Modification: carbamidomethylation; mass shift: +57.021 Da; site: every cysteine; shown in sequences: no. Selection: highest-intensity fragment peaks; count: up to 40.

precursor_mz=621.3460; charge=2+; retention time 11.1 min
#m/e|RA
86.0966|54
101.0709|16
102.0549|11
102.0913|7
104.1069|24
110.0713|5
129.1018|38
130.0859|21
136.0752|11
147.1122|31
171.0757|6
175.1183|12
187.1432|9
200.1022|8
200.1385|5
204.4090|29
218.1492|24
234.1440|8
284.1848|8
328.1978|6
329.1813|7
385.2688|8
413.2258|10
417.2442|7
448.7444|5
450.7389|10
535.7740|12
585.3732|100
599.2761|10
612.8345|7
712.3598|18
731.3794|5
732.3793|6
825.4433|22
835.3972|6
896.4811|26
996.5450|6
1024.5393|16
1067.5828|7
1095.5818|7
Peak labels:
mz,ion
147.1122,y1 +K
218.1492,y2 +A
417.2442,y4 +AQ
599.2761,b5
712.3598,b6 +I
825.4433,b7 +L
413.2258,b7++
896.4811,b8 +A
448.7444,b8++
1024.5393,b9 +Q
1095.5818,b10 +A
129.1018,y1-H2O
130.0859,y1-NH3
200.1385,y2-H2O
328.1978,y3-H2O
329.1813,y3-NH3
996.5450,a9
1067.5828,a10
612.8345,parent-NH3++
200.1022,int. AQ
86.0966,immonium L/I
101.0709,immonium Q
102.0549,immonium E
Peptide: (+26)-ASREEILAQAK 0.50

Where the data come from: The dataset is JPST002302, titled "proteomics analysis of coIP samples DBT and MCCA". The analysed material came from Mus musculus. The sample: genotype: wild type; treatment: anti-MCCA antibody pull-down. For digestion, trypsin was used. Instrument: Q Exactive; fragmentation: HCD.